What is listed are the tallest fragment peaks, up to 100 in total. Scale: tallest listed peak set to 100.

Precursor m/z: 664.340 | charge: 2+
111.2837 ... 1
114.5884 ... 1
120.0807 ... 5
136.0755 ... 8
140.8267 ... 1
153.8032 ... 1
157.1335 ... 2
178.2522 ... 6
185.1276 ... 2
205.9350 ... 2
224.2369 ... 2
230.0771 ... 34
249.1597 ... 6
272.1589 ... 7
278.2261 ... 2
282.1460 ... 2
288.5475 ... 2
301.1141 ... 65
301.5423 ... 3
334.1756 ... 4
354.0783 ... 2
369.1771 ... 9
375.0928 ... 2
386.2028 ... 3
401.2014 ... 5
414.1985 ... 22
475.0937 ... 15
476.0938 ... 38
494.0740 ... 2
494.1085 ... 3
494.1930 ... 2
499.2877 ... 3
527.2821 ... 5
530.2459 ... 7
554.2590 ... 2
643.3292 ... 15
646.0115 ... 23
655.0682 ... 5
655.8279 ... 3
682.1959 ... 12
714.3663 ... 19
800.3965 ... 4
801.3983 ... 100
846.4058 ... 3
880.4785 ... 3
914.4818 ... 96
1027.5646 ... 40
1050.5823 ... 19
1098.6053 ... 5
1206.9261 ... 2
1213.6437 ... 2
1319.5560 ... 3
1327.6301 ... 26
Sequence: DNALLSAIEESR(+10.01) - almost certain, 99%
PTMs: a heavy SILAC label on R12 | Molecular formula: C48[13C]6H92N12[15N]4O22 | Matched intensity: 66% | Cleavages seen: 10 of 11 | Taxon: Homo sapiens
Peak identities:
185.13,y1+
230.08,b2+
272.16,y2+
301.11,b3+
386.20,a4+
401.20,y3+
414.20,b4+
499.29,a5+
527.28,b5+
530.25,y4+
643.33,y5+
655.83,parent-NH3++
714.37,y6+
801.40,y7+
914.48,y8+
1027.56,y9+
1098.61,y10+

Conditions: The sample is from Homo sapiens. Sample conditions: strain: Jurkat T cells with heavy-labelled Raji B cells; material: PD-1-OST affinity-purified complexes from cell lysate; extract: Strep-Tactin affinity purification. Protease for the digest: trypsin. Run on Orbitrap Fusion Lumos. Processing: isotope clusters collapsed and converted to charge 1; other peaks left as measured.